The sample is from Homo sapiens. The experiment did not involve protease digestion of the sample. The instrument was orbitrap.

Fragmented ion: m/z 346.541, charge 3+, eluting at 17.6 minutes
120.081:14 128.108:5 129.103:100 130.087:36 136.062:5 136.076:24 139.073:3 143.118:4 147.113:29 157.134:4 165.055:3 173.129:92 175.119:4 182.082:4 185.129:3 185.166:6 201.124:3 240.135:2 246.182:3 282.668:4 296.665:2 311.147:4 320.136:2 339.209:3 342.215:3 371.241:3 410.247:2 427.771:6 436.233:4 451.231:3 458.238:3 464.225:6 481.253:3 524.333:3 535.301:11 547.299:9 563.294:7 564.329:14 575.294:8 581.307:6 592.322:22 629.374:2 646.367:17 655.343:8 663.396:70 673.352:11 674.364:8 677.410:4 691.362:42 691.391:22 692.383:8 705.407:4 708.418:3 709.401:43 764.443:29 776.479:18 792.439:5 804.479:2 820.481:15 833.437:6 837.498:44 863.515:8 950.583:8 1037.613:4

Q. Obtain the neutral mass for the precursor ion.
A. 1036.601 Da, which is the difference m/z − 1.00728 multiplied by 3.

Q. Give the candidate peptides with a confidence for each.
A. SLKSRGYVK (99%)

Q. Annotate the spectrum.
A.
  129.10 y1-H2O
  130.09 y1-NH3
  136.08 imm Y
  147.11 y1
  173.13 a2
  201.12 b2
  246.18 y2
  410.25 y7-H2O^2
  464.23 int. SRGY
  629.37 b6
  691.39 y6-H2O
  709.40 y6
  764.44 a7
  792.44 b7
  837.50 y7
  950.58 y8
  1037.61 p

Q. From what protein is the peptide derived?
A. Small ribosomal subunit protein eS10 (RPS10, P46783), residues 51 to 59.

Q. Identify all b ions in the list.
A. b2, b6 and b7.